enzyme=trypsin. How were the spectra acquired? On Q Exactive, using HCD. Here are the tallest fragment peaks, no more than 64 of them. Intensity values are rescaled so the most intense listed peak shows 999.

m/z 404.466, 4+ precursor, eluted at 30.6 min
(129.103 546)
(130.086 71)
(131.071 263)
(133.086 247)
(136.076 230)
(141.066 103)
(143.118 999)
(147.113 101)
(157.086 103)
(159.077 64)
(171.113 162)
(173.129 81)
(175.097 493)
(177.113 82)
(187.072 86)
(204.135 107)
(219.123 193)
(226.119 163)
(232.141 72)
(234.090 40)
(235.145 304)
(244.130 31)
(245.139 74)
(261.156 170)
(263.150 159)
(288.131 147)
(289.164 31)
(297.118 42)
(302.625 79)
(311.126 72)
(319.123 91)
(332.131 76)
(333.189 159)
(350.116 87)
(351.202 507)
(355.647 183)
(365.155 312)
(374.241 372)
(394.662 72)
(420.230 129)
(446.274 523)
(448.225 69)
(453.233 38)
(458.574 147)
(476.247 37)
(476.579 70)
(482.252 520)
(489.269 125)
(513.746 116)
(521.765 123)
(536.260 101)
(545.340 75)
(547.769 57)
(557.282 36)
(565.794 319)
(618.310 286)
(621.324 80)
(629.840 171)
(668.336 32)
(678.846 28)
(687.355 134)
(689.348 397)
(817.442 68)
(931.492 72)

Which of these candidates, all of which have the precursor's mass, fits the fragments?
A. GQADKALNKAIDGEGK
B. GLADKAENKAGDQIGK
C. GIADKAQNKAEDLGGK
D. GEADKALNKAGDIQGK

Answer: C, GIADKAQNKAEDLGGK. How many b and y ions match? 7 for A, 9 for B, 18 for C and 3 for D.

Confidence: 0.99
Matched peaks:
m/z 129.103: y1-H2O
m/z 130.086: y1-NH3
m/z 143.118: a2
m/z 147.113: y1
m/z 159.077: internal AD-CO
m/z 171.113: b2
m/z 187.072: internal AD
m/z 204.135: y2
m/z 244.130: y3-NH3
m/z 245.139: y5(2+)
m/z 261.156: y3
m/z 333.189: b10(3+)
m/z 374.241: y4
m/z 420.230: y12(3+)
m/z 458.574: y13(3+)
m/z 482.252: y14(3+)
m/z 489.269: y5
m/z 521.765: y10-NH3(2+)
m/z 557.282: y11-NH3(2+)
m/z 565.794: y11(2+)
m/z 618.310: y6
m/z 621.324: y12-NH3(2+)
m/z 629.840: y12(2+)
m/z 678.846: y13-NH3(2+)
m/z 687.355: y13(2+)
m/z 689.348: y7
m/z 817.442: y8
m/z 931.492: y9